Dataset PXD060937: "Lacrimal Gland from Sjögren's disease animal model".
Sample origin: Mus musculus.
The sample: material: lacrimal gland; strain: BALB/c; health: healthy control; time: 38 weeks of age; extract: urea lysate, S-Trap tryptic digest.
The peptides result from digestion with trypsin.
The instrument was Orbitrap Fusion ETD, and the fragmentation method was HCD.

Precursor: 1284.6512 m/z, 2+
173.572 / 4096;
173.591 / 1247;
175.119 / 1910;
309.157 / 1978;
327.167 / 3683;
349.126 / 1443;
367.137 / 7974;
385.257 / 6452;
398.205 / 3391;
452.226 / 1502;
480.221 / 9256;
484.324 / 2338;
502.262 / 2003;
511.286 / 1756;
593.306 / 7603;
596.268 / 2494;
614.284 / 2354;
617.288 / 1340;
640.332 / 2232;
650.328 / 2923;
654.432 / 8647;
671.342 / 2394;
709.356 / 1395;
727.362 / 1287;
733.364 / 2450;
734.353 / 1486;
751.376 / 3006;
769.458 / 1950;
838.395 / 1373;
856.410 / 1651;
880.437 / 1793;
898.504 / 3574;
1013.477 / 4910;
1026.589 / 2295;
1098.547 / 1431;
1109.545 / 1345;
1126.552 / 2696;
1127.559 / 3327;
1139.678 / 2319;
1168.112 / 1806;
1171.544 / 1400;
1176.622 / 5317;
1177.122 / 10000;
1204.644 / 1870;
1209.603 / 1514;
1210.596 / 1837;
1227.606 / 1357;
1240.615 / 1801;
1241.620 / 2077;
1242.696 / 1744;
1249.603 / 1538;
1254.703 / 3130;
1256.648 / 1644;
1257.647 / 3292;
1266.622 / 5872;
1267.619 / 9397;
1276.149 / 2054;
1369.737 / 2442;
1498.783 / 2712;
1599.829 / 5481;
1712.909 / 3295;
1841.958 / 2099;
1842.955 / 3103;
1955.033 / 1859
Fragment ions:
175.119 → y1 +R
385.257 → y3 +PL
484.324 → y4 +V
654.432 → y6 +GI
769.458 → y7 +D
898.504 → y8 +E
1026.589 → y9 +K
1139.678 → y10 +I
1254.703 → y11 +D
1369.737 → y12 +D
1498.783 → y13 +E
1599.829 → y14 +T
1712.909 → y15 +L
1841.958 → y16 +E
1955.033 → y17 +L
1176.622 → y21++
614.284 → b6
727.362 → b7 +L
856.410 → b8 +E
1168.112 → y21-NH3++
596.268 → b6-H2O
709.356 → b7-H2O
838.395 → b8-H2O
1276.149 → prec-NH3++
309.157 → internal PTQ-H2O
327.167 → internal PTQ
398.205 → internal PTQA
511.286 → internal PTQAL
640.332 → internal PTQALE
1177.122 → y21++ 13C
1842.955 → y16 13C
Candidate peptides:
1. SEPTQALELTEDDIKEDGIVPLR, probability 99%
Mods: none; Molecular formula: C110H182N28O42; Monoisotopic mass: 2567.2966 Da; Bonds covered: 16 of 22; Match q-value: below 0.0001; Residues the ladder does not order: S1-E2, P3-A6, G18-I19, P21-L22